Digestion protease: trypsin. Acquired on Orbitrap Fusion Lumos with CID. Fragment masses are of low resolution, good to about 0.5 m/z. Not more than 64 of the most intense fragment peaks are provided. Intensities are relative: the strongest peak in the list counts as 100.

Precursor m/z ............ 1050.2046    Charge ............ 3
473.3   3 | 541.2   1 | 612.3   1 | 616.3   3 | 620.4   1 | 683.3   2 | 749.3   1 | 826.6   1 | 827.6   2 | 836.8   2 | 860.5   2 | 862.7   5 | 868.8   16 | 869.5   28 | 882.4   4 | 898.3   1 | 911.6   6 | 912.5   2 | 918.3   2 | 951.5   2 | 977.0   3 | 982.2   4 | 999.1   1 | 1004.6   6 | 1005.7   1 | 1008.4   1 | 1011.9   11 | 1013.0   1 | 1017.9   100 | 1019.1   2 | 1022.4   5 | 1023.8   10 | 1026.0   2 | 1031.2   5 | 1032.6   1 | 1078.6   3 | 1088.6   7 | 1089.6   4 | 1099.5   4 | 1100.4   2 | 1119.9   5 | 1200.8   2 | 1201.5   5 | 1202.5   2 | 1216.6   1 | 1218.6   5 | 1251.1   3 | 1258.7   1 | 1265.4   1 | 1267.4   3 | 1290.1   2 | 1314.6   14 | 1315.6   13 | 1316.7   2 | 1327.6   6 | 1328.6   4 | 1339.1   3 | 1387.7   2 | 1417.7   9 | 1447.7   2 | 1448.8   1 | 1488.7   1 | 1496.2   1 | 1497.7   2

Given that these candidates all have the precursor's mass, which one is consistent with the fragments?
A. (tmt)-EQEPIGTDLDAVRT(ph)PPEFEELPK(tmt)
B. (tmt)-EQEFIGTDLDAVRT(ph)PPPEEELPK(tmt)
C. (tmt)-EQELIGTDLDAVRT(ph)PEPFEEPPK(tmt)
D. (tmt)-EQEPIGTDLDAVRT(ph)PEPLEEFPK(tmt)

Final answer: D, (tmt)-EQEPIGTDLDAVRT(ph)PEPLEEFPK(tmt).

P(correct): 98%
Peak identities: y2 473.3; y7 1088.6; y9 1314.6; y13^2 911.6; y20^2 1267.4; b3 616.3; b8 1099.5; b10 1327.6; b21^2 1339.1; y13-H3PO4^2 862.7; b14-H3PO4^2 868.8; b16-H3PO4^2 982.2; p-H3PO4^3 1017.9; y7 M+1 1089.6; b8 M+1 1100.4; y9 M+1 1315.6; b10 M+1 1328.6